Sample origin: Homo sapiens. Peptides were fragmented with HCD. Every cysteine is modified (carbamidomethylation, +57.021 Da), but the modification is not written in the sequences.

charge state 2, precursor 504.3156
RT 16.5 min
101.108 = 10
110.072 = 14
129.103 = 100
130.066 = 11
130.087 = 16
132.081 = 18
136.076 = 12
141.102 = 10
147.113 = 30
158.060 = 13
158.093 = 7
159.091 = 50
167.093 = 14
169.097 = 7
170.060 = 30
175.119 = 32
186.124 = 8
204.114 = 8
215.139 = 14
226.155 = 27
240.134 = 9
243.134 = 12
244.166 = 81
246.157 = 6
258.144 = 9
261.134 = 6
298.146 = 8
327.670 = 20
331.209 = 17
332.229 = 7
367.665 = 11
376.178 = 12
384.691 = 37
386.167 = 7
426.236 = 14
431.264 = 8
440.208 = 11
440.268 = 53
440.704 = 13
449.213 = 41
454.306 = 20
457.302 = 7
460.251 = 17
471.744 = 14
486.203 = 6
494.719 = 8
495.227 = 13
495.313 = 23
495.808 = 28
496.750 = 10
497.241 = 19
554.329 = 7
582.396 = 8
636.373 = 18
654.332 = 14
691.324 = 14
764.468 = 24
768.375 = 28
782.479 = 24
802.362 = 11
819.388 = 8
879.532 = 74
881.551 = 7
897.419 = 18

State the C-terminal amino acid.
K = lysine.

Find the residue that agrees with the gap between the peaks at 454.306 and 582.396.
Spacing 128.090 -> lysine (K), residue mass 128.095.

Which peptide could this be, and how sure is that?
* KPAEKPLPK - confident, 99%

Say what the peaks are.
a1 (101.108), y1-H2O (129.103), y1-NH3 (130.087), y1 (147.113), b2 (226.155), y2 (244.166), b4 (426.236), b8++ (431.264), y8++ (440.268), y4 (454.306), prec-H2O++ (495.313), prec-NH3++ (495.808), b5 (554.329), y5 (582.396), int. PAEKPL (636.373), b7 (764.468), y7 (782.479), y8 (879.532)

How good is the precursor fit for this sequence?
Calculation gives m/z 504.3160, hence an error of -0.9 ppm.

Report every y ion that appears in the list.
y1, y2, y4, y5, y7 and y8.

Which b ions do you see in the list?
b2, b4, b5, b7 and b8.